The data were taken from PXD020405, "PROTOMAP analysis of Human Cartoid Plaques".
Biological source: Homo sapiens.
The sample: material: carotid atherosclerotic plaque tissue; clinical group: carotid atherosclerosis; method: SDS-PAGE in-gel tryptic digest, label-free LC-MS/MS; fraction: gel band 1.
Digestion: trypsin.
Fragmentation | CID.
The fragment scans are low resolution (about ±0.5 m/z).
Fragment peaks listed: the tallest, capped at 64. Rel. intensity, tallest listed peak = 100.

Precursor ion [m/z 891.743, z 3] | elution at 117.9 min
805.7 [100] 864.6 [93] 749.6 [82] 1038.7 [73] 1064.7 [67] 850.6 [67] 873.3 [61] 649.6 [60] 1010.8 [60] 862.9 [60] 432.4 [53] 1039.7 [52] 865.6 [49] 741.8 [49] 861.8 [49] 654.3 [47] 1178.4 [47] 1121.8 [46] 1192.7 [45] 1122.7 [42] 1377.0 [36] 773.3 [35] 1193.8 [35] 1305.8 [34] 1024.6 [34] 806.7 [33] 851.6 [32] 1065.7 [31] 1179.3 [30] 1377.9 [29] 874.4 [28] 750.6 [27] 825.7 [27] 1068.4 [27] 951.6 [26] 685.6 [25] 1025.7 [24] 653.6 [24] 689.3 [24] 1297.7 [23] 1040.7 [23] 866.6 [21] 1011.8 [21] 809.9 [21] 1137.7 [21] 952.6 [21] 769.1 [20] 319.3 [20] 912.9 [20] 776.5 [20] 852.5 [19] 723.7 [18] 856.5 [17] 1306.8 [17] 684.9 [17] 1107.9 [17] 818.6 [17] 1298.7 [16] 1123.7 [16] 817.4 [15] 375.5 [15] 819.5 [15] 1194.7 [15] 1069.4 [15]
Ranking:
  SC[Carbamidomethyl]YQDPVTLQLAC[Carbamidomethyl]VC[Propionamide]DPGYIGSR	90%
Formula: C113H177N31O38S3; Monoisotopic mass: 2672.2033 Da; Matched intensity: 68%; Backbone bonds with an ion: 14 of 22; Protein: Laminin subunit beta-1 (LAMB1, P07942); Location: 932-954; Precursor neutral mass: 2672.207 Da
Annotation: 319.3 (y3), 432.4 (y4), 749.6 (y7), 375.5 (y7^2), 864.6 (y8), 1038.7 (y9), 1137.7 (y10), 1297.7 (y11), 649.6 (y11^2), 684.9 (y12^2), 741.8 (y13^2), 805.7 (y14^2), 912.9 (y16^2), 1010.8 (y18^2), 1068.4 (y19^2), 654.3 (b5), 850.6 (b7), 951.6 (b8), 1064.7 (b9), 1192.7 (b10), 1305.8 (b11), 653.6 (b11^2), 1377.0 (b12), 689.3 (b12^2), 769.1 (b13^2), 818.6 (b14^2), 1121.8 (b19^2), 1178.4 (b20^2), 750.6 (y7 isotope), 851.6 (b7 isotope), 865.6 (y8 isotope), 1039.7 (y9 isotope), 1065.7 (b9 isotope), 1193.8 (b10 isotope), 1298.7 (y11 isotope), 1306.8 (b11 isotope), 1377.9 (b12 isotope)